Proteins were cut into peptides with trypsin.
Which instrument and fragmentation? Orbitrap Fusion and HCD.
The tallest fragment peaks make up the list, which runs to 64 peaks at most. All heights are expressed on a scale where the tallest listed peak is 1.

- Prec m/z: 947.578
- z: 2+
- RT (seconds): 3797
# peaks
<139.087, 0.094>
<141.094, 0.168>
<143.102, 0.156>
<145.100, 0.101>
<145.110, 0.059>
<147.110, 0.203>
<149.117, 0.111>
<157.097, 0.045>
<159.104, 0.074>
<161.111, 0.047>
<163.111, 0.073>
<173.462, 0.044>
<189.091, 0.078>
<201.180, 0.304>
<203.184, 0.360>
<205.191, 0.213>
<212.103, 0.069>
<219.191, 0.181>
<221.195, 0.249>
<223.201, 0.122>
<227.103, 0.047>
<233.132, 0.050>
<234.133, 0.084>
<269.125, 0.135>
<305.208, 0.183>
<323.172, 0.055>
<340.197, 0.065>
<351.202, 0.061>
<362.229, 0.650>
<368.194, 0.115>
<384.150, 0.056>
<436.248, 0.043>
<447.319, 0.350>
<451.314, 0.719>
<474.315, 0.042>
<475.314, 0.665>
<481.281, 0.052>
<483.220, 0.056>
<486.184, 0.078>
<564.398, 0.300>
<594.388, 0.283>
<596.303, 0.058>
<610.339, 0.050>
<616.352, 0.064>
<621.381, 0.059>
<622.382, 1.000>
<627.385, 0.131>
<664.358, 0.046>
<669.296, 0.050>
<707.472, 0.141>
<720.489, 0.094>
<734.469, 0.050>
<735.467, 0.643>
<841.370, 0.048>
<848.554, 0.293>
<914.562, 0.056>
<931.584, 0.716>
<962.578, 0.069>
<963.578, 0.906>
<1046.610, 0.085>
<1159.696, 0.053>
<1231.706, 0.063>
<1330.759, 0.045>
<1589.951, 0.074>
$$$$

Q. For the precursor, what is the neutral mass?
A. It comes to 1893.141 Da, via (m/z − 1.00728) × 2.

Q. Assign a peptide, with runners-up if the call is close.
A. [iTRAQ8plex]-GLFIIDPNGVIK[iTRAQ8plex]
Confidence in the match: high
Alternative assignments: none close

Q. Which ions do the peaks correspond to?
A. GV internal 157.097, PN internal 212.103, PNG internal 269.125, b1 362.229, PNGV internal 368.194, DPNG internal 384.150, a2 447.319, y1 451.314, b2 475.314, y2 564.398, a3 594.388, b3 622.382, a4 707.472, y4 720.489, b4 735.467, b5 848.554, y6-17 914.562, y6 931.584, b6 963.578, y7 1046.610, y8 1159.696, b9 1231.706, b10 1330.759